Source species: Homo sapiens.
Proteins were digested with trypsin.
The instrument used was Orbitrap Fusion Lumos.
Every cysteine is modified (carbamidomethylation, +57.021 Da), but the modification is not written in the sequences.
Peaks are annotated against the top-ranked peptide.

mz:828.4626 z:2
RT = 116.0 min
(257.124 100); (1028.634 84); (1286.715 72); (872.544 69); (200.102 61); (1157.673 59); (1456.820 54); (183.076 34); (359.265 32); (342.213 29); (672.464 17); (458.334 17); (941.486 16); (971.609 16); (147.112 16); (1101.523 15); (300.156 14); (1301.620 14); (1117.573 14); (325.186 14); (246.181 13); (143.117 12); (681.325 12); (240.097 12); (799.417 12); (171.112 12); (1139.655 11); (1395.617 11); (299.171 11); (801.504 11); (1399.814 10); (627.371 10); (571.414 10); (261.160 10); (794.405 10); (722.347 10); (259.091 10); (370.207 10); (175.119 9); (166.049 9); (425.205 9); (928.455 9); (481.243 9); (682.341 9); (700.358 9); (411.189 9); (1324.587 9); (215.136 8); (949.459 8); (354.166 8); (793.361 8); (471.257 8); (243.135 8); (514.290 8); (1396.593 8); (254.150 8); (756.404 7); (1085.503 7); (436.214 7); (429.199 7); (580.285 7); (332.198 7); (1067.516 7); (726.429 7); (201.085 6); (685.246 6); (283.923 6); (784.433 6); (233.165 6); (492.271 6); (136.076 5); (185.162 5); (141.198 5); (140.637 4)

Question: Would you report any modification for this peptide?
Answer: None to report.

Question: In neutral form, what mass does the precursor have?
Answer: (m/z − 1.00728) × 2 = 1654.911 Da.

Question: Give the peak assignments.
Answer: y1 +K at 147.112; y2 +V at 246.181; y3 +L at 359.265; y4 +V at 458.334; y5 +L at 571.414; y6 +T at 672.464; y7 +E at 801.504; y8 +A at 872.544; y9 +V at 971.609; y10 +G at 1028.634; y11 +E at 1157.673; y12 +E at 1286.715; y14 +GL at 1456.820; b2 +AQ at 200.102; b3 +G at 257.124; b4 +L at 370.207; b11 at 1085.503; y11-18 at 1139.655; y15-17^2 at 784.433; b2-17 at 183.076; b3-17 at 240.097; b5-18 at 481.243; a4 at 342.213; int. GL-28 at 143.117; int. GL at 171.112; int. AE at 201.085; int. TL at 215.136; int. LE at 243.135; int. EE at 259.091; int. QGL at 299.171; int. GLE at 300.156; int. GLEE at 429.199

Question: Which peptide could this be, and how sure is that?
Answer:
- AQGLEEGVAETLVLVK (99%)
Likely co-fragmented peptide: SWCHNPVTTVSLCFLTQNYR (3+), giving y1 at 175.119; y4 at 580.285; y5 at 681.325; b5 at 685.246; y7 at 941.486; y10 at 1301.620